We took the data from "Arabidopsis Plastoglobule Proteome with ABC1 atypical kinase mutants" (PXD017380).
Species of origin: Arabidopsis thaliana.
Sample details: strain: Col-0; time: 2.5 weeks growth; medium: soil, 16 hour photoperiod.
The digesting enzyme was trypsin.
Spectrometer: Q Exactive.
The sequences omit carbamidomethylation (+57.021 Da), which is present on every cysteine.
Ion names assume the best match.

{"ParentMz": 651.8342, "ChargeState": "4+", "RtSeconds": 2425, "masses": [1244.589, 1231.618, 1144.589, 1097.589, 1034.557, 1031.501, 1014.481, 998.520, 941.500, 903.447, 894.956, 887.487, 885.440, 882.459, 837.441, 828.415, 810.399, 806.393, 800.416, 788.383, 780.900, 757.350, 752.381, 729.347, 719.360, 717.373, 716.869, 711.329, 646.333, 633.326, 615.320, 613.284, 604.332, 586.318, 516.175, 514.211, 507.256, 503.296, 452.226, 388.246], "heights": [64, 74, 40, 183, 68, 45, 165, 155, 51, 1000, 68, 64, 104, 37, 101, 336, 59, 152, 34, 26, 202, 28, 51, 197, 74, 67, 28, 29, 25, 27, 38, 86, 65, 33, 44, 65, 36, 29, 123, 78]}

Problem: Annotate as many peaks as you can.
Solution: 452.226: y9²⁺, 586.318: y6-H2O, 604.332: y6, 613.284: int PETGEV, 711.329: b7-H2O, 719.360: y7, 729.347: b7, 788.383: y8-H2O, 800.416: a8, 806.393: y8, 810.399: b8-H2O, 828.415: b8, 885.440: y9-H2O, 903.447: y9, 941.500: b9, 998.520: b10, 1014.481: y10-NH3, 1031.501: y10, 1097.589: b11, 1144.589: y11, 1231.618: y12

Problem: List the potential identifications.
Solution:
- SKPETGEVIGVFESLQPSDTDLGAK - 99%